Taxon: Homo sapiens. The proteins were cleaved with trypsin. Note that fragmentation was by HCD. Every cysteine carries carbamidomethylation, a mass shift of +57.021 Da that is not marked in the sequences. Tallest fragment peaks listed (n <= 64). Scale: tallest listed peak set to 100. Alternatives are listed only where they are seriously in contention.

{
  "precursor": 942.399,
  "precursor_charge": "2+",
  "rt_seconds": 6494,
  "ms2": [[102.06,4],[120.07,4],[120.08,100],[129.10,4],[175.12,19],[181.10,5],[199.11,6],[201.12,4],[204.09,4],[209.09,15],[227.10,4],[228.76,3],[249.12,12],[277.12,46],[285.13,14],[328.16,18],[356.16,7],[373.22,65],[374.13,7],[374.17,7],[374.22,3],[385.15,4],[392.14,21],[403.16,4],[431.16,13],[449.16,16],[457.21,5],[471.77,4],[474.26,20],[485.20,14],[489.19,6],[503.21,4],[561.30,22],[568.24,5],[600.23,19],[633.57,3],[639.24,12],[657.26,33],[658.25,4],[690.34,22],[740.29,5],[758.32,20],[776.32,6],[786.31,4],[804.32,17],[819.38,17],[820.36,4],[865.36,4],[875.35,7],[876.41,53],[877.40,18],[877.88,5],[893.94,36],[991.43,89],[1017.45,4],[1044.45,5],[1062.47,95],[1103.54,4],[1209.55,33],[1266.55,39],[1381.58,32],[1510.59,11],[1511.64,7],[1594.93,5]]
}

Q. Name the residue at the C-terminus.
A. R (arginine).

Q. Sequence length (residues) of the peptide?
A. 17 amino acid residues.

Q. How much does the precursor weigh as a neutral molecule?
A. 1882.783 Da, where the mass equals 2 times (m/z − 1.00728).

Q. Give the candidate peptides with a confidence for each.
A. EPFEDGFAN(deam)GEESTPTR
Confidence in the match: 0.99

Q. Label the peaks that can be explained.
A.
* 175.12 = y1
* 373.22 = y3
* 474.26 = y4
* 561.30 = y5
* 690.34 = y6
* 819.38 = y7
* 876.41 = y8
* 991.43 = y9
* 1062.47 = y10
* 1209.55 = y11
* 1266.55 = y12
* 1381.58 = y13
* 877.88 = y16²⁺
* 227.10 = b2
* 374.17 = b3
* 503.21 = b4
* 1044.45 = y10-H2O
* 820.36 = y15-H2O²⁺
* 209.09 = b2-H2O
* 356.16 = b3-H2O
* 485.20 = b4-H2O
* 600.23 = b5-H2O
* 657.26 = b6-H2O
* 804.32 = b7-H2O
* 875.35 = b8-H2O
* 102.06 = a1
* 199.11 = a2
* 249.12 = int. FE-CO
* 277.12 = int. FE
* 392.14 = int. FED
* 449.16 = int. FEDG
* 120.08 = imm F